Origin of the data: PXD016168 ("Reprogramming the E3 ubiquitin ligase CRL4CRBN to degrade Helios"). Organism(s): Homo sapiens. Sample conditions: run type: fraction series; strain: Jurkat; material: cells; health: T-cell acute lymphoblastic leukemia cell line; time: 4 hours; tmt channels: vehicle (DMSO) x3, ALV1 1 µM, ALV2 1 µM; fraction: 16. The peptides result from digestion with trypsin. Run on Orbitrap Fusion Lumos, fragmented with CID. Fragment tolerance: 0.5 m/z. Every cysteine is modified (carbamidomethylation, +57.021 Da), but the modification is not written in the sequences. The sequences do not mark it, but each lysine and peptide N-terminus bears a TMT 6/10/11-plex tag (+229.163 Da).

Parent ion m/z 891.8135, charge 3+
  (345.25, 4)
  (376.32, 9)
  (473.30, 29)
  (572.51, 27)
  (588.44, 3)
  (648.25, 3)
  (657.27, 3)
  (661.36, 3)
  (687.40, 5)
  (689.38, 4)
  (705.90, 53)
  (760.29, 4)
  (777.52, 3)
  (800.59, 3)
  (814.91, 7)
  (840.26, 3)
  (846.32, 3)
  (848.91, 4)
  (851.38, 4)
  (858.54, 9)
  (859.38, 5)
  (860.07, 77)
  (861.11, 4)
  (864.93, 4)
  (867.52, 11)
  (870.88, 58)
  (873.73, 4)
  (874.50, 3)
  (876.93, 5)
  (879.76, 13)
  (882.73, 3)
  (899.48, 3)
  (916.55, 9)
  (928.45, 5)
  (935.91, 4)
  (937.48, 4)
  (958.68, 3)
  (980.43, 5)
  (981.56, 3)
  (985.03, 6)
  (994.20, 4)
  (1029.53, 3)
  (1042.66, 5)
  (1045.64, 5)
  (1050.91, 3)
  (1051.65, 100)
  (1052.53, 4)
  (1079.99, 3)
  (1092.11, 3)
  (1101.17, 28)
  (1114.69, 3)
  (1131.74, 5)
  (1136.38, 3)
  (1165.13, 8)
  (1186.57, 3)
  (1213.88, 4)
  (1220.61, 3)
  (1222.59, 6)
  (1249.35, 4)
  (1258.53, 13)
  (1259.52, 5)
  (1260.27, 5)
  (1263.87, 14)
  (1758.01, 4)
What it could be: {"DTSGVARPPGQDFASGTLDVPK": "99%"}
Mods: only the fixed ones
Formula: C111[13C]8H191N29[15N]2O38
Error: +0.4 ppm
Species: Homo sapiens
Observed mass: 2672.419 Da
Order not shown by the fragments: S3-V5, A6-R7, P8-D12, F13-A14, G16-T17
Explained peaks: 345.25 b1; 376.32 y1; 473.30 y2; 572.51 y3; 687.40 y4; 689.38 b5; 705.90 b12^2; 800.59 y5; 814.91 b14^2; 858.54 b15^2; 870.88 y15-18^2 or y15-17^2; 879.76 y15^2; 899.48 b7-17; 916.55 b7; 928.45 b17-18^2; 937.48 b17^2; 958.68 y7; 994.20 b18^2; 1045.64 y8; 1051.65 b19^2; 1092.11 b20-18^2; 1101.17 b20^2; 1114.69 y20^2; 1165.13 y21^2; 1263.87 y10; 1758.01 y15